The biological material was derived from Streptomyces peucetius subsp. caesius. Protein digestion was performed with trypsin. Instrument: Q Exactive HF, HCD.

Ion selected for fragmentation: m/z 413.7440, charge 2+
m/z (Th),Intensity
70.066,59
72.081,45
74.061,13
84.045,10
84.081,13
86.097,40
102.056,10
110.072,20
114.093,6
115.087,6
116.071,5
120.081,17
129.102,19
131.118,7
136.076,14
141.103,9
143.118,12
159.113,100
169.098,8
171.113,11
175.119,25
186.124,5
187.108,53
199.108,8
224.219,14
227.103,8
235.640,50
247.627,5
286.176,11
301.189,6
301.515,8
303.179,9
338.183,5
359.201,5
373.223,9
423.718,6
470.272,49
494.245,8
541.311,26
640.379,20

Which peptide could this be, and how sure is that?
{"SVVAPPTR": 0.99}

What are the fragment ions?
70.066 immonium P, 72.081 immonium V, 74.061 immonium T, 143.118 internal VA-CO, 159.113 a2, 169.098 b2-H2O, 171.113 internal VA, 175.119 y1, 187.108 b2, 199.108 internal PT, 235.640 y4^2+, 286.176 b3, 373.223 y3, 470.272 y4, 541.311 y5, 640.379 y6

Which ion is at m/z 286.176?
It is b3 at m/z 286.176: the first 3 residues (SVV), charge 1+.